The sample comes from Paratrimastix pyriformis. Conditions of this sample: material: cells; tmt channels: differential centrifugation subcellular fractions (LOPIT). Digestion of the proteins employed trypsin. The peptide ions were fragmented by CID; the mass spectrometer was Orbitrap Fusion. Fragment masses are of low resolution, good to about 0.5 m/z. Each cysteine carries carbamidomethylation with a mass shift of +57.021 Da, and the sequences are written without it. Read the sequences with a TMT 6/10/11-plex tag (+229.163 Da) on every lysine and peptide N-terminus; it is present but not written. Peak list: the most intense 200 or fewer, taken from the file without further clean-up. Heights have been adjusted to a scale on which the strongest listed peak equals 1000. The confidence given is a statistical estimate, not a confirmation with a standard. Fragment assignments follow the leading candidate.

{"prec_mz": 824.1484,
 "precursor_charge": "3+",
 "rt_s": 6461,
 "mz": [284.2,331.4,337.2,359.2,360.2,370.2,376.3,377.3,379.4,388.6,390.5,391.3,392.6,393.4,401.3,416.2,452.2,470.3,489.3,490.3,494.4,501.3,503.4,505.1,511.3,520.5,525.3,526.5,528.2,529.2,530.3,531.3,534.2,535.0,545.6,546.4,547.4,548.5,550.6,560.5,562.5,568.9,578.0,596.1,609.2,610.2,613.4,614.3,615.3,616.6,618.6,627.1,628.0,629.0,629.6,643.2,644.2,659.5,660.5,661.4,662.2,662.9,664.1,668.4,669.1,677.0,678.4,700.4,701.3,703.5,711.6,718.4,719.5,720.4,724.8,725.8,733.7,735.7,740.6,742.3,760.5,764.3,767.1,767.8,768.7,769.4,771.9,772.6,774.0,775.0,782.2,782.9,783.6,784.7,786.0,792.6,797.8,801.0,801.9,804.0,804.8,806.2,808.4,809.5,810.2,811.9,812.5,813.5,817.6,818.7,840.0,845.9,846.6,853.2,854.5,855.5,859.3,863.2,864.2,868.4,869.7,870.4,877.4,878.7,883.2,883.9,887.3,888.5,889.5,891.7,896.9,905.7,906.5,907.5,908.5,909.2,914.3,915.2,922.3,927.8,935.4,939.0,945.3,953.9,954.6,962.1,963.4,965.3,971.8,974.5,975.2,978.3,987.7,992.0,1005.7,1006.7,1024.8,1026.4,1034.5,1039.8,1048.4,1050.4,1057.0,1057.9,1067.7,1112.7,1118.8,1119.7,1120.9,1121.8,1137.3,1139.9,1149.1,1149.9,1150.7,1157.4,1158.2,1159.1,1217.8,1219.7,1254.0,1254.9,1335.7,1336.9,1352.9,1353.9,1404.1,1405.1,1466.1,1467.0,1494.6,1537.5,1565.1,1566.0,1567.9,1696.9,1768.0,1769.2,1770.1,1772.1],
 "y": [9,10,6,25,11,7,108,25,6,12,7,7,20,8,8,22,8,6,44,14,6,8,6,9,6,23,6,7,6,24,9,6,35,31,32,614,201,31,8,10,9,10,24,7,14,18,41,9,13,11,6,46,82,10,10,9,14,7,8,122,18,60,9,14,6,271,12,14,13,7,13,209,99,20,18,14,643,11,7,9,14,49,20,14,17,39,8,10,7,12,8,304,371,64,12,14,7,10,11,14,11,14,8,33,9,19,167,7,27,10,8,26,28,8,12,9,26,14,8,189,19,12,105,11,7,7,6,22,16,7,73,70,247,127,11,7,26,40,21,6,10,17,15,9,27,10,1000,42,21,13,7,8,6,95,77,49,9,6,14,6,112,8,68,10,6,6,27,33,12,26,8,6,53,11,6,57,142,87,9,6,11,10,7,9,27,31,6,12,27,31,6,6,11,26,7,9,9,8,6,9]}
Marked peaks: y1 (376.3); y1 isotope (377.3); b2 (416.2); y2 (489.3); y2 isotope (490.3); b8^2 (534.2); y3 (546.4); y3 isotope (547.4); b9^2 (578.0); y4 (661.4); y4 isotope (662.2); b11^2 (677.0); y5 (718.4); y5 isotope (719.5); b12^2 (733.7); y13^2 (767.1); b13^2 (782.9); b15-H2O^2 or b15-NH3^2 (868.4); b15^2 (877.4); y7-H2O (888.5); y7-H2O isotope (889.5); b16^2 (905.7); y7 (906.5); y7 isotope (907.5); b17^2 (963.4); y17^2 (971.8); b18^2 (992.0); y8 (1005.7); y8 isotope (1006.7); b19^2 or y19-NH3^2 (1048.4); b11 (1352.9)
Possible identities:
1. EGIVRPGESVVLVSTGN(deam)GLK (0.98)
PTMs: deamidation on N17
Precursor error: +1.0 ppm
Matched intensity: 60%
Backbone bonds with an ion: 13 of 19
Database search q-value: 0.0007
Precursor neutral mass: 2469.423 Da
Order not fixed by the main ion series: E1-G2, V4-G7, S14-T15